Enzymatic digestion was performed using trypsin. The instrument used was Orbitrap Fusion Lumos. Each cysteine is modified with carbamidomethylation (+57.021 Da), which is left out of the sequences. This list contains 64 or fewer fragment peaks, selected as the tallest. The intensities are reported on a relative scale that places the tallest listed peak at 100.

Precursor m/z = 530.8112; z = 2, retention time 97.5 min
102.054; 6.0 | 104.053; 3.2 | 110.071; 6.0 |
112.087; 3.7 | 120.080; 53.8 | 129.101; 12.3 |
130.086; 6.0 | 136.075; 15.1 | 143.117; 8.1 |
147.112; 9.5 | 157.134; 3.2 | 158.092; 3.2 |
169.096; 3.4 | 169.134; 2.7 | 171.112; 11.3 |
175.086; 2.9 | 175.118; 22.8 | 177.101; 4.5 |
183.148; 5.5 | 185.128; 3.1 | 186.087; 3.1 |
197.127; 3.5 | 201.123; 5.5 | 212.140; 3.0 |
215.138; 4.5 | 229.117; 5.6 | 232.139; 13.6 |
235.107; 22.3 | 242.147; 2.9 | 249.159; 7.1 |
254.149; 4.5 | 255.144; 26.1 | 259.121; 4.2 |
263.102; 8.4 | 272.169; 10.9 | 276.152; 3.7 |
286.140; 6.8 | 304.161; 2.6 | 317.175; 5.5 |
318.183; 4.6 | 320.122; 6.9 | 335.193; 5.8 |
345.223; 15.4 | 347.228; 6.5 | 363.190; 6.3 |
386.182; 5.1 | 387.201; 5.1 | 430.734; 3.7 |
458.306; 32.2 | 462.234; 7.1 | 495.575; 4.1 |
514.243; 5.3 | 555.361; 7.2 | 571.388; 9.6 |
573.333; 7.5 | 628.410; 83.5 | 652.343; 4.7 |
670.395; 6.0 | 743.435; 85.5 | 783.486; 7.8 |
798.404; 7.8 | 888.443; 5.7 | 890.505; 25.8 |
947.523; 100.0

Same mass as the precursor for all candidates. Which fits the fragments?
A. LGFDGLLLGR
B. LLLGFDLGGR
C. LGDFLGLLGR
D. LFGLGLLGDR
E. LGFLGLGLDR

It is A, LGFDGLLLGR. b and y ions matched in the spectrum: 11 for A, 3 for B, 9 for C, 5 for D and 7 for E.

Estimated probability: 99%
Peaks accounted for:
175.12: y1
232.14: y2
345.22: y3
458.31: y4
571.39: y5
628.41: y6
743.44: y7
890.51: y8
947.52: y9
171.11: b2
318.18: b3
158.09: y1-NH3
143.12: a2
235.11: int(FD-CO)
263.10: int(FD)
286.14: int(DGL)
320.12: int(GFD)
112.09: imm R-NH3
120.08: imm F